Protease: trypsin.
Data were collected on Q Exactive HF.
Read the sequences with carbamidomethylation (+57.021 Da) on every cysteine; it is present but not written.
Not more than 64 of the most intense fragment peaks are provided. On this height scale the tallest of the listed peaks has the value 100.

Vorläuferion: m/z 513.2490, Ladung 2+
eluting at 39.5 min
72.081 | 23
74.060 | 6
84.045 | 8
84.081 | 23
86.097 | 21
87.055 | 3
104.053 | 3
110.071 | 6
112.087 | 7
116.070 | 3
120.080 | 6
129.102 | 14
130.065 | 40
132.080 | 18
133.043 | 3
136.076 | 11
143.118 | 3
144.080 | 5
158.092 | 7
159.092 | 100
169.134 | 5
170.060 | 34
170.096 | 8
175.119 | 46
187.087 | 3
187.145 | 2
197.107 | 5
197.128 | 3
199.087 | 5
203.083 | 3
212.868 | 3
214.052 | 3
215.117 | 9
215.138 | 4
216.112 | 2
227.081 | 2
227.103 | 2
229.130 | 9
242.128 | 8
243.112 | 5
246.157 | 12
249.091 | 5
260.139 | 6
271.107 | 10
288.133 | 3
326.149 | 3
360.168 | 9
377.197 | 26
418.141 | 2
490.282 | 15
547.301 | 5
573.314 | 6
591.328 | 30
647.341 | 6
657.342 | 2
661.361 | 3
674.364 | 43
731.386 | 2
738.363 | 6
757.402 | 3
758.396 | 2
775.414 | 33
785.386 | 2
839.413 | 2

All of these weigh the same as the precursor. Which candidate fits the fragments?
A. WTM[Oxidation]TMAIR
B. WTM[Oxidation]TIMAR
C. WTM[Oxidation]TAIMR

Option B: WTM[Oxidation]TIMAR. Counting the matched b and y ions gives 6 for A, 8 for B and 6 for C.

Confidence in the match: 0.99
Fragment ions: y1 = 175.119 | y2 = 246.157 | y3 = 377.197 | y4 = 490.282 | y5 = 591.328 | y6 = 738.363 | y7 = 839.413 | b2 = 288.133 | y1-NH3 = 158.092 | y2-NH3 = 229.130 | y3-NH3 = 360.168 | y5-H2O = 573.314 | y6-CH4SO = 674.364 | y7-CH4SO = 775.414 | a2 = 260.139 | int(TI-CO) = 187.145 | int(TI-H2O) = 197.128 | int(MA) = 203.083 | int(TI) = 215.138 | int(TM[Oxidation]) = 249.091 | imm. T = 74.060 | imm. L/I = 86.097 | imm. M = 104.053 | imm. R-NH3 = 112.087 | imm. W = 159.092